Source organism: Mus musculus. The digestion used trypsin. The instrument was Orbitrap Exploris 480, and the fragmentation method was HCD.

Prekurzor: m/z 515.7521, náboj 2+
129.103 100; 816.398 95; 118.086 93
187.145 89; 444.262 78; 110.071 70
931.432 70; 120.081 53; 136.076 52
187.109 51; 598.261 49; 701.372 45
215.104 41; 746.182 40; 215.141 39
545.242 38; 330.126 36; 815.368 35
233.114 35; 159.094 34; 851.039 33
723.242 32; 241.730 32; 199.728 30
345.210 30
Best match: VDDWAATPR (99%)
Molecular formula: C45H67N13O15 | Error: +1.6 ppm
Interpreted peaks:
159.094 → imm. W
187.109 → a2
215.104 → b2
330.126 → b3
444.262 → y4
701.372 → y6
816.398 → y7
931.432 → y8